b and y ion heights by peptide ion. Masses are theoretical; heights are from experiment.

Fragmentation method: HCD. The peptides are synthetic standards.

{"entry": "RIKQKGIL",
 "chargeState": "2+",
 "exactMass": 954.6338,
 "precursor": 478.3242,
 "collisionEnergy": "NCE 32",
 "ms2": [[132.1019, 0.092, "y1"], [245.1860, 0.049, "y2"], [270.1924, 0.032, "b2"], [327.7241, 0.236, "b5^2+"], [356.2348, 0.341, "b6^2+"], [398.2874, 0.078, "b3"], [412.7769, 1.000, "b7^2+"], [430.3024, 0.067, "y4"], [526.3460, 0.127, "b4"], [654.4410, 0.352, "b5"], [711.4624, 0.244, "b6"], [824.5465, 0.031, "b7"]]}

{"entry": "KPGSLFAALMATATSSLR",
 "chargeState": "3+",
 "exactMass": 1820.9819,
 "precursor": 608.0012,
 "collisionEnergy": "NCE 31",
 "ms2": [[175.1190, 0.160, "y1"], [242.1499, 0.202, "b5^2+"], [375.2350, 0.082, "y3"], [386.7213, 0.050, "b8^2+"], [443.2633, 0.062, "b9^2+"], [462.2671, 0.308, "y4"], [508.7835, 0.056, "b10^2+"], [563.3148, 0.804, "y5"], [634.3519, 0.607, "y6"], [701.3981, 0.169, "b7"], [735.3995, 0.845, "y7"], [772.4352, 0.700, "b8"], [806.4366, 0.637, "y8"], [885.5193, 1.000, "b9"], [937.4772, 0.255, "y9"], [1016.5598, 0.243, "b10"], [1087.5969, 0.141, "b11"]]}

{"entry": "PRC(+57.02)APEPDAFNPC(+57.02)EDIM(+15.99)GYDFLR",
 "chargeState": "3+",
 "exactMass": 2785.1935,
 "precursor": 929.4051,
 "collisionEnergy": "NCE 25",
 "ms2": [[175.1190, 0.064, "y1"], [243.1181, 0.005, "b4^2+"], [254.1611, 0.018, "b2"], [288.2030, 0.043, "y2"], [356.1658, 0.014, "b6^2+"], [404.6922, 0.014, "b7^2+"], [414.1918, 0.014, "b3"], [435.2714, 0.087, "y3"], [459.2129, 0.028, "y7^2+"], [462.2056, 0.111, "b8^2+"], [485.2289, 0.094, "b4"], [497.7242, 0.291, "b9^2+"], [515.7549, 0.024, "y8^2+"], [550.2984, 0.087, "y4"], [571.2584, 0.170, "b10^2+"], [582.2817, 0.011, "b5"], [628.2798, 0.431, "b11^2+"], [676.8062, 0.043, "b12^2+"], [711.3243, 0.296, "b6"], [713.3617, 0.043, "y5"], [717.8051, 0.021, "y11^2+"], [756.8215, 0.045, "b13^2+"], [766.3314, 1.000, "y12^2+"], [770.3832, 0.252, "y6"], [808.3770, 0.010, "b7"], [821.3428, 0.087, "b14^2+"], [823.3529, 0.151, "y13^2+"], [878.8563, 0.189, "b15^2+"], [917.4186, 0.246, "y7"], [923.4040, 0.169, "b8"], [932.4056, 0.012, "y15^2+"], [935.3984, 0.091, "b16^2+"], [994.4411, 0.175, "b9"], [1008.9161, 0.054, "b17^2+"], [1030.5027, 0.100, "y8"], [1038.4456, 0.075, "y17^2+"], [1141.5095, 0.191, "b10"], [1145.5295, 0.129, "y9"], [1151.4932, 0.024, "y19^2+"], [1176.4719, 0.017, "b20^2+"], [1255.5525, 0.462, "b11"], [1274.5721, 0.100, "y10"], [1434.6028, 0.061, "y11"], [1531.6555, 0.297, "y12"], [1645.6985, 0.036, "y13"]]}

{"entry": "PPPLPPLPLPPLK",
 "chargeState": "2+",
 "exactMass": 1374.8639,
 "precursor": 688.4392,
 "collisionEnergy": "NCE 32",
 "ms2": [[147.1128, 0.132, "y1"], [195.1128, 0.226, "b2"], [260.1969, 0.026, "y2"], [292.1656, 0.024, "b3"], [357.2496, 0.117, "y3"], [405.2496, 0.354, "b4"], [437.7917, 0.031, "y8^2+"], [454.3024, 0.553, "y4"], [486.3181, 0.423, "y9^2+"], [502.3024, 0.040, "b5"], [542.8601, 0.020, "y10^2+"], [567.3865, 0.015, "y5"], [591.3865, 0.265, "y11^2+"], [639.9128, 1.000, "y12^2+"], [664.4392, 0.096, "y6"], [712.4392, 0.079, "b7"], [809.4920, 0.015, "b8"], [874.5760, 0.100, "y8"], [922.5760, 0.203, "b9"], [971.6288, 0.324, "y9"], [1084.7129, 0.045, "y10"], [1181.7656, 0.260, "y11"], [1229.7656, 0.014, "b12"], [1278.8184, 0.032, "y12"]]}